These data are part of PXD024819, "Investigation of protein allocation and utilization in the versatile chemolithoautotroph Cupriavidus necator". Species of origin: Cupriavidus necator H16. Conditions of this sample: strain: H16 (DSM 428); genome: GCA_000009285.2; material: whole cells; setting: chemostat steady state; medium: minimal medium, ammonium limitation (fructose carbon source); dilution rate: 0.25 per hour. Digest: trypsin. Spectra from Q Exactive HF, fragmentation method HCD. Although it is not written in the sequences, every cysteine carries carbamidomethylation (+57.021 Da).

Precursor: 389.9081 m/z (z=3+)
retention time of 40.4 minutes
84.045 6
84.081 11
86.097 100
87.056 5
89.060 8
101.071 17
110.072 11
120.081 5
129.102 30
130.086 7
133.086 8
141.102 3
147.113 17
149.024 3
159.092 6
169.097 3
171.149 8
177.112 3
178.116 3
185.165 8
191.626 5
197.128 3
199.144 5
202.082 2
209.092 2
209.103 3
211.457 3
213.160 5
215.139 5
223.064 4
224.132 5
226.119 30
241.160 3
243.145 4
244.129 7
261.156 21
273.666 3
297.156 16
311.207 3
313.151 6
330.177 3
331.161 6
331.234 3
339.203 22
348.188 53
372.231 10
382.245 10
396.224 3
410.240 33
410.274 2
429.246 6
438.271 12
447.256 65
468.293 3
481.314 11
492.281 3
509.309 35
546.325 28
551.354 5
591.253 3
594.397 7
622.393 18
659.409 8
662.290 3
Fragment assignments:
147.113 → y1 +K
261.156 → y2 +N
348.188 → y3 +S
447.256 → y4 +V
224.132 → y4++
546.325 → y5 +V
273.666 → y5++
659.409 → y6 +L
169.097 → b2 +AP
297.156 → b3 +Q
410.240 → b4 +I
509.309 → b5 +V
622.393 → b6 +L
129.102 → y1-H2O
130.086 → y1-NH3
243.145 → y2-H2O
244.129 → y2-NH3
330.177 → y3-H2O
331.161 → y3-NH3
429.246 → y4-H2O
492.281 → b5-NH3
141.102 → a2
382.245 → a4
481.314 → a5
594.397 → a6
171.149 → int VV-CO
185.165 → int IV-CO
199.144 → int VV
202.082 → int SN
213.160 → int IV
226.119 → int PQ
339.203 → int PQI
438.271 → int PQIV
551.354 → int PQIVL
84.045 → imm. Q-NH3
84.081 → imm. K-NH3
86.097 → imm. L/I
87.056 → imm. N
101.071 → imm. Q
Proposed sequence: APQIVLVVSNK 99%
Theoretical neutral mass: 1166.7023 Da; Error: +0.1 ppm; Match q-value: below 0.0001; Source protein: ABC-type transporter, periplasmic component (H16_A2383, Q0K943); Protein's organism: Cupriavidus necator; Residues whose order the peaks leave open: A1-P2